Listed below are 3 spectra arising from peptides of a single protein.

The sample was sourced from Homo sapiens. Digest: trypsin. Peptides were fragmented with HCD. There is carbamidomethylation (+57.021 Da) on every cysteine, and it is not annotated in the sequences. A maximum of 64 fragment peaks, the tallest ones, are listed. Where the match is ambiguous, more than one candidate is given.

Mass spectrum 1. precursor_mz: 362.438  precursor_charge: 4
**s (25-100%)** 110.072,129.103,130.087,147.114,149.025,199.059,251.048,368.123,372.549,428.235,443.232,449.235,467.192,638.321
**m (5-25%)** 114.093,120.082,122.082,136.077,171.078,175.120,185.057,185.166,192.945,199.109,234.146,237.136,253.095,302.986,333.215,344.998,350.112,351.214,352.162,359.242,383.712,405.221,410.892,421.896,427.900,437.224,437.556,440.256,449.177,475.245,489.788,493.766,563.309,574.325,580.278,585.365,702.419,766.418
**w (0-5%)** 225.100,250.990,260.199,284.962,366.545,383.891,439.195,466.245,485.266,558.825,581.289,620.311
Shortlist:
- TDDHVIKGTM(ox)VSK [secure]
Peak assignments:
imm(H): 110.072
y(1)-H2O: 129.103
y(1)-NH3: 130.087
y(1): 147.114
y(2): 234.146
y(3): 333.215
internal DHV: 352.162
internal DDH: 368.123
y(10)^3+: 372.549
y(7)^2+: 383.712
y(11)^3+: 410.892
y(8)^2+: 440.256
y(12)^3+: 449.235
internal DDHV: 467.192
b(9)-H2O^2+: 475.245
y(9)^2+: 489.788
y(6)-CH4SO: 574.325
y(6)-H2O: 620.311
y(6): 638.321
y(7)-CH4SO: 702.419
y(7): 766.418

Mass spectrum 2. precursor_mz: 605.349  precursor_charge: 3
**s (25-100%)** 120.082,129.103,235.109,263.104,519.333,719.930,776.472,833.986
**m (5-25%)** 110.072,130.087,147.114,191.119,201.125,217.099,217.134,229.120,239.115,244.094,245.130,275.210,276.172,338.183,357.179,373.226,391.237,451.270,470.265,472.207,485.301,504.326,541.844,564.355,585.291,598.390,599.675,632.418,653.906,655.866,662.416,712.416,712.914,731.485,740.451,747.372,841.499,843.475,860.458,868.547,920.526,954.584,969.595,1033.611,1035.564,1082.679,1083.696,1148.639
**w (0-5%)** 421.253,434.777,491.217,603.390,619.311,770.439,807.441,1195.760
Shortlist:
- FDLDQLITHVLPFKK [secure]
Peak assignments:
imm(H): 110.072
imm(F): 120.082
y(1)-H2O: 129.103
y(1)-NH3: 130.087
y(1): 147.114
internal DL-CO: 201.125
internal PF-CO: 217.134
internal DL: 229.120
a(2): 235.109
internal TH: 239.115
internal DQ: 244.094
internal PF: 245.130
b(2): 263.104
y(2): 275.210
internal FK: 276.172
internal THV: 338.183
internal LDQ: 357.179
internal PFK: 373.226
y(7)^2+: 434.777
internal ITHV: 451.270
internal LDQL: 470.265
internal DLDQ: 472.207
y(8)^2+: 485.301
b(4): 491.217
y(4): 519.333
y(9)^2+: 541.844
y(10)^2+: 598.390
precursor-NH3^3+: 599.675
y(5): 632.418
y(11)-NH3^2+: 653.906
y(11)^2+: 662.416
y(12)^2+: 719.930
y(6): 731.485
y(13)^2+: 776.472
y(14)^2+: 833.986
y(7): 868.547
y(8): 969.595
y(9): 1082.679
y(10): 1195.760

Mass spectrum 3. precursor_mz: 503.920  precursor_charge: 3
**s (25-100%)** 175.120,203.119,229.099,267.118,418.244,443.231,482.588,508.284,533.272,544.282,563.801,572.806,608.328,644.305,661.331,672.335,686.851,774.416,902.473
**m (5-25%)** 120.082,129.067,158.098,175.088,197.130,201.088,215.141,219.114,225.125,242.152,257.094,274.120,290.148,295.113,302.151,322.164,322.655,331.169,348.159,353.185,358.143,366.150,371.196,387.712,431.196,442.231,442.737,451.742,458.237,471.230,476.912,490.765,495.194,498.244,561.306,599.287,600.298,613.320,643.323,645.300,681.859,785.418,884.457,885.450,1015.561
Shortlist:
- M(ox)FAEIQIQDKDR [secure]
Peak assignments:
imm(F): 120.082
y(1): 175.120
internal AE: 201.088
internal FA: 219.114
internal IQ: 242.152
a(2): 267.118
y(2): 290.148
b(2): 295.113
b(3)-CH4SO: 302.151
y(5)-H2O^2+: 322.164
y(5)-NH3^2+: 322.655
y(5)^2+: 331.169
internal FAE: 348.159
internal EIQ-H2O: 353.185
b(3): 366.150
internal EIQ: 371.196
y(6)^2+: 387.712
y(3): 418.244
b(4)-CH4SO: 431.196
internal AEIQ: 442.231
y(7)-H2O^2+: 442.737
y(7)-NH3^2+: 443.231
y(7)^2+: 451.742
precursor-CH4SO^3+: 482.588
b(4): 495.194
precursor-NH3^3+: 498.244
y(8)^2+: 508.284
y(4): 533.272
b(5)-CH4SO: 544.282
y(9)-H2O^2+: 563.801
y(9)^2+: 572.806
y(10)^2+: 608.328
y(5)-H2O: 643.323
y(5)-NH3: 644.305
y(5): 661.331
b(6)-CH4SO: 672.335
y(11)^2+: 681.859
y(6): 774.416
y(7)-H2O: 884.457
y(7)-NH3: 885.450
y(7): 902.473
y(8): 1015.561

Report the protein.
All-trans-retinol dehydrogenase [NAD(+)] ADH7 (ADH7, P40394).

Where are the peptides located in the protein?
MFAEIQIQDKDR (1-12), TDDHVIKGTMVSK (61-73), FDLDQLITHVLPFKK (352-366).

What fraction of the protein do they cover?
The protein has 386 residues and they cover 40 of them (10%).